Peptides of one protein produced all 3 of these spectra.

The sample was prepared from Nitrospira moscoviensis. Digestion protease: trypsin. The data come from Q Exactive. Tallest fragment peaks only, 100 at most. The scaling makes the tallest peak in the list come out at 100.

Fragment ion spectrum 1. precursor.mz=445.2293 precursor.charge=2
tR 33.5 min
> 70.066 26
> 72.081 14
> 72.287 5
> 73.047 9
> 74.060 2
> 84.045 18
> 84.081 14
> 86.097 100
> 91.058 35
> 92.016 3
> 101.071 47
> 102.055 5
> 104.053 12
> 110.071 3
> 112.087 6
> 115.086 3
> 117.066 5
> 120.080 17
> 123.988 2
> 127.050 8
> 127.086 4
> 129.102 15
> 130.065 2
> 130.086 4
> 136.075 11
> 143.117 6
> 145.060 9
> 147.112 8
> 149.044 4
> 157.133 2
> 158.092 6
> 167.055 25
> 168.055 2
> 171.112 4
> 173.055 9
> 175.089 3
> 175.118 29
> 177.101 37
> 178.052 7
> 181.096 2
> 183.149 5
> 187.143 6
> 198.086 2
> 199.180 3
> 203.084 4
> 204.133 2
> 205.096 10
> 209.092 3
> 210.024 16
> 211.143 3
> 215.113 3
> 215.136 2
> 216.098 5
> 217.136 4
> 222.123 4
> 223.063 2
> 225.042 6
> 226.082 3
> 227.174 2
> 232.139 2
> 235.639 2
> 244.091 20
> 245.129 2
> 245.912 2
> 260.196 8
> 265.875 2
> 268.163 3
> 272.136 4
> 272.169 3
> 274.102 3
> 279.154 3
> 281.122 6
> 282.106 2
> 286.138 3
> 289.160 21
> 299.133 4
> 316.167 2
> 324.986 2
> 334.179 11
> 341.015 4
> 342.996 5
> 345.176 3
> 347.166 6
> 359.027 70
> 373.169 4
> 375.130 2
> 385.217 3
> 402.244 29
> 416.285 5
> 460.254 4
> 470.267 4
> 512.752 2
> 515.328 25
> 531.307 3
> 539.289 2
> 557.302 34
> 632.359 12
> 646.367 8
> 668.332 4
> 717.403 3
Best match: GDAMLLGGR
Match confidence: 0.99
Fragment ions:
* 86.10 = imm L/I
* 175.12 = y1
* 402.24 = y4
* 515.33 = y5
* 289.16 = y3
* 244.09 = b3
* 104.05 = imm M
* 173.06 = b2
* 145.06 = a2
* 646.37 = y6
* 158.09 = y1-NH3
* 112.09 = imm R-NH3
* 216.10 = a3
* 272.14 = y3-NH3
* 215.11 = y2-NH3
* 226.08 = b3-H2O
* 385.22 = y4-NH3
* 717.40 = y7
* 232.14 = y2
* 375.13 = b4
* 316.17 = int. AML

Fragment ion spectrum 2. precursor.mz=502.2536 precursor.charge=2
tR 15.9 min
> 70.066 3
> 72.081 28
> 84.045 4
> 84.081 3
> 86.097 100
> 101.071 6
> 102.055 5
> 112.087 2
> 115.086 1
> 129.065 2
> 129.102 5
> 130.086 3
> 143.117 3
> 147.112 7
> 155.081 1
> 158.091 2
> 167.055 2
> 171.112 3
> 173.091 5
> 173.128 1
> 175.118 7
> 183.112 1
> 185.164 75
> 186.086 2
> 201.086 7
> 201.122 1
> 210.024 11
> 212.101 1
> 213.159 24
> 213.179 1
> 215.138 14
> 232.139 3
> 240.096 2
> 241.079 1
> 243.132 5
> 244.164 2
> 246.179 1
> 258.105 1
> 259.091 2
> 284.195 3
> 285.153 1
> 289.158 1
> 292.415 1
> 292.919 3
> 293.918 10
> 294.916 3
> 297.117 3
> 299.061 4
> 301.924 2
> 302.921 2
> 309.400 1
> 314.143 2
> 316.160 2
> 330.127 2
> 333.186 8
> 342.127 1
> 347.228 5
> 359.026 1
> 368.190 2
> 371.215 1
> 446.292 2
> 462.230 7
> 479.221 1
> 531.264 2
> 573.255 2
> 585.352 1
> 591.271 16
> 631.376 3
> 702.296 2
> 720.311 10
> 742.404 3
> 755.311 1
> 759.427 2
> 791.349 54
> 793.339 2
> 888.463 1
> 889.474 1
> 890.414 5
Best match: LVAEEETGR
Match confidence: 0.99
Fragment ions:
* 86.10 = imm L/I
* 185.16 = a2
* 791.35 = y7
* 72.08 = imm V
* 213.16 = b2
* 591.27 = y5
* 720.31 = y6
* 333.19 = y3
* 201.09 = int. AE
* 462.23 = y4
* 175.12 = y1
* 173.09 = int. AE-CO
* 890.41 = y8
* 102.06 = imm E
* 84.05 = imm E-H2O
* 284.20 = b3
* 232.14 = y2
* 171.11 = int. VA
* 143.12 = int. VA-CO
* 316.16 = y3-NH3
* 158.09 = y1-NH3
* 112.09 = imm R-NH3
* 330.13 = int. AEE
* 702.30 = y6-H2O
* 259.09 = int. EE
* 573.26 = y5-H2O
* 241.08 = int. EE-H2O

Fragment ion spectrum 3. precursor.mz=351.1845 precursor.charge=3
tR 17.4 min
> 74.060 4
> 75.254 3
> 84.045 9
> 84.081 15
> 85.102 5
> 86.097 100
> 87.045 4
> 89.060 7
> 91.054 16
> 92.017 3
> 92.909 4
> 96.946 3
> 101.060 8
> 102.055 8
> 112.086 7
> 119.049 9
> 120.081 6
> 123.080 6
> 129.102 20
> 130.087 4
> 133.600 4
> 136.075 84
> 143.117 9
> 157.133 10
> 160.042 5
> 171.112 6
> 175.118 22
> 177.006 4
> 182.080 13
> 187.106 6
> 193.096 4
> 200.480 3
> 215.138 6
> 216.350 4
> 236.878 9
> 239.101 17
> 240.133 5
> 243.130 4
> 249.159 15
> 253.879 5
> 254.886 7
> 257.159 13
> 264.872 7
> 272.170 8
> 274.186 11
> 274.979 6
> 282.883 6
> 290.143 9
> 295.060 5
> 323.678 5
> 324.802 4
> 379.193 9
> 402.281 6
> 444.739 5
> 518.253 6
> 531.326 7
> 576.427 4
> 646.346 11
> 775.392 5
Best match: YLEDEKVR
Match confidence: 0.99
Fragment ions:
* 86.10 = imm L/I
* 136.08 = imm Y
* 175.12 = y1
* 84.08 = imm K-NH3
* 249.16 = a2
* 257.16 = y2-NH3
* 646.35 = y5
* 274.19 = y2
* 84.05 = imm E-H2O
* 379.19 = y6-H2O^2+
* 102.06 = imm E
* 531.33 = y4
* 112.09 = imm R-NH3
* 402.28 = y3
* 215.14 = int. LE-CO
* 323.68 = y5^2+
* 444.74 = y7^2+
* 775.39 = y6
* 243.13 = int. LE

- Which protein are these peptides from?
  Mercuric reductase (merA, A0A0K2GIB4).

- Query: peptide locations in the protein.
  GDAMLLGGR (201-209), YLEDEKVR (307-314), LVAEEETGR (482-490).

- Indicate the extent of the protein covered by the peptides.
  The peptides cover 26 of the 554 residues, i.e. 5%.